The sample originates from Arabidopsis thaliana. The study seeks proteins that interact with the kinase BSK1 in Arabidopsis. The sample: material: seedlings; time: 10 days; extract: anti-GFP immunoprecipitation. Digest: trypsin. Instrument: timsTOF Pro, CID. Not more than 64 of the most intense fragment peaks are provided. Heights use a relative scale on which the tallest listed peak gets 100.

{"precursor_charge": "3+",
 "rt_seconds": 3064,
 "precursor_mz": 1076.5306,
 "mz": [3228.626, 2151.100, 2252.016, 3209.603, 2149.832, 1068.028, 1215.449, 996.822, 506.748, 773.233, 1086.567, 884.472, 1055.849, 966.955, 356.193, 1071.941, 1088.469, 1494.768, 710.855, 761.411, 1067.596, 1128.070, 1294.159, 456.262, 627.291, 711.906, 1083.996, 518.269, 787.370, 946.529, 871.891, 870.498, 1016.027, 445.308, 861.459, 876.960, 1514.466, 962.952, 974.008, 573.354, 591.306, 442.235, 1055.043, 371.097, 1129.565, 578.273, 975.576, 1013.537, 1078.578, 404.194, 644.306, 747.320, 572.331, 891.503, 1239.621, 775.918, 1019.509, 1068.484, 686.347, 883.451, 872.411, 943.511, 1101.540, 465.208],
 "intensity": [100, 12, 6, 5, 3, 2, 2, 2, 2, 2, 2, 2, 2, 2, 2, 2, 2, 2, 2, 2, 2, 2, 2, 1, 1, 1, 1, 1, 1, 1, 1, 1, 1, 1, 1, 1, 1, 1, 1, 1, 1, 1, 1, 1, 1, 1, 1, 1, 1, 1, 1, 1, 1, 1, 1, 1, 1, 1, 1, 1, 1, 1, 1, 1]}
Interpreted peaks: 356.193 b4 | 442.235 y8^2 | 506.748 y9^2 | 710.855 y13-NH3^2 | 876.960 y15^2 | 883.451 y8 | 1086.567 y19^2 | 1239.621 y11
Interpretation: IQGGQC[+57.0215]GNQIGSKFWEVVNLEHGIDQTGR
How sure: 60%